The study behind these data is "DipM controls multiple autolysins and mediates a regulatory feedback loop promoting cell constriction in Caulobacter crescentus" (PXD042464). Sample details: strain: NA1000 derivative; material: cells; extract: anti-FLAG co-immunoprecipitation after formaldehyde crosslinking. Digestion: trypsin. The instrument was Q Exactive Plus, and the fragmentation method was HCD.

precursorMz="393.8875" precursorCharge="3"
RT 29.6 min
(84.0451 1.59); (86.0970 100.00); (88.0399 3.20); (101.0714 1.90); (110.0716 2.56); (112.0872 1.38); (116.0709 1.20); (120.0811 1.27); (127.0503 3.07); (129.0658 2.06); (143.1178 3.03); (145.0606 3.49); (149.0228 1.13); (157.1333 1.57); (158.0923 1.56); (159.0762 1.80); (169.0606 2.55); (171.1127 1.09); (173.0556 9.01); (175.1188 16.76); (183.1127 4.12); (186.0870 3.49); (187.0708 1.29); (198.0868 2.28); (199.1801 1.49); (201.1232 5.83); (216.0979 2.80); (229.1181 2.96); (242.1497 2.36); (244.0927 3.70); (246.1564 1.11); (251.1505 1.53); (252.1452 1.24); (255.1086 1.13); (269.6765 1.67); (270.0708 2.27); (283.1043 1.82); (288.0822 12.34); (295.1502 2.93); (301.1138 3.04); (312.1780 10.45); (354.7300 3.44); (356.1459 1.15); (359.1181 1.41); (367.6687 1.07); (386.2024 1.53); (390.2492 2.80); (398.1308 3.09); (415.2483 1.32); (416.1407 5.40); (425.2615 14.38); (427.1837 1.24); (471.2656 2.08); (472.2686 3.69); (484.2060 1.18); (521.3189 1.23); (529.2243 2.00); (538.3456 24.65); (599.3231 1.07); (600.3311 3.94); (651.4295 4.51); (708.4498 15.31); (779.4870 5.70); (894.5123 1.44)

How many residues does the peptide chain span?
Peptide length = 11 residues.

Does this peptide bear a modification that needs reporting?
Nope.

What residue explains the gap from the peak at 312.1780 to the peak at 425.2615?
The spacing comes out at 113.0835. That corresponds to leucine or isoleucine (L/I), residue mass 113.0841.

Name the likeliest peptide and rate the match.
IDGDAGILLHR 0.99

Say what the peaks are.
175.1188 is y1; 312.1780 is y2; 425.2615 is y3; 538.3456 is y4; 269.6765 is y4 2+; 651.4295 is y5; 708.4498 is y6; 354.7300 is y6 2+; 779.4870 is y7; 390.2492 is y7 2+; 894.5123 is y8; 229.1181 is b2; 529.2243 is b6; 158.0923 is y1-NH3; 295.1502 is y2-NH3; 521.3189 is y4-NH3; 201.1232 is a2; 101.0714 is internal AG-CO; 129.0658 is internal AG; 143.1178 is internal GI-CO; 145.0606 is internal DG-CO; 159.0762 is internal DA-CO; 171.1127 is internal GI; 173.0556 is internal DG; 187.0708 is internal DA; 242.1497 is internal AGI; 244.0927 is internal GDA; 251.1505 is internal LH; 288.0822 is internal DGD; 301.1138 is internal GDAG; 359.1181 is internal DGDA; 86.0970 is immonium L/I; 88.0399 is immonium D; 110.0716 is immonium H; 112.0872 is immonium R-NH3